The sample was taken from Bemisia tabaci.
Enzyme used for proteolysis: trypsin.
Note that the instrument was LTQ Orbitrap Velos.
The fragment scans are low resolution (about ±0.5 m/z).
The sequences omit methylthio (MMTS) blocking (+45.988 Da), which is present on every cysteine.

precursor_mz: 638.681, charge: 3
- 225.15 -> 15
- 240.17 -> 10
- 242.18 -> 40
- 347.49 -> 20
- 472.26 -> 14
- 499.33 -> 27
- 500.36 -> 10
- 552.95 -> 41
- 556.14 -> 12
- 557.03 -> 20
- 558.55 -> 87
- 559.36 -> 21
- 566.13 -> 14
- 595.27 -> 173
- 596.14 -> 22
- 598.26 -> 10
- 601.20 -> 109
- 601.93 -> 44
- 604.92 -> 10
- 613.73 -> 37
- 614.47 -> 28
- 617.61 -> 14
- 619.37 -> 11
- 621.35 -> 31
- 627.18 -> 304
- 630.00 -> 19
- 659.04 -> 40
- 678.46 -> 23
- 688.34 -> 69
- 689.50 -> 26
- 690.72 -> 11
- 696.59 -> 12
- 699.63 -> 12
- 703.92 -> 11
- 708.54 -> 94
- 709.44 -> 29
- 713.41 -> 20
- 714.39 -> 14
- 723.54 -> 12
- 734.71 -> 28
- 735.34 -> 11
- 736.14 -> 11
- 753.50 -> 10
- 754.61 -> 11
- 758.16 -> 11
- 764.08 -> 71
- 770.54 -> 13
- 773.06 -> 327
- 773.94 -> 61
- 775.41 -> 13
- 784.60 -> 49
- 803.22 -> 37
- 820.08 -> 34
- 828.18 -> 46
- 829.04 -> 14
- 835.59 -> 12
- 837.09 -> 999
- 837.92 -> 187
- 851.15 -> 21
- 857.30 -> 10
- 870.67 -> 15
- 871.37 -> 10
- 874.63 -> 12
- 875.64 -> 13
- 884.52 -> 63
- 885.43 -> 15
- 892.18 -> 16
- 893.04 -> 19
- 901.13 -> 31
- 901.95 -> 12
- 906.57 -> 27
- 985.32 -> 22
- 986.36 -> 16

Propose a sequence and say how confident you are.
LQKEVDRLEDELVAEK
How sure: 99%

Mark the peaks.
688.34: y6
659.04: y11^2
708.54: y12^2
773.06: y13^2
837.09: y14^2
558.55: y14^3
901.13: y15^2
242.18: b2
499.33: b4
713.41: b6
613.73: b10^2
678.46: b11^2
784.60: b13^2
820.08: b14^2
884.52: b15^2
595.27: y15-H2O^3
601.20: y10^2 or y15^3
500.36: b4 M+1
689.50: y6 M+1

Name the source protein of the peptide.
Tropomyosin (BEMITA_LOCUS3840, A0A9P0C8M7), residues 356 to 371.

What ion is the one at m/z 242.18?
The ion at m/z 242.18 is b2, corresponding to the first 2 residues (LQ), charge 1+.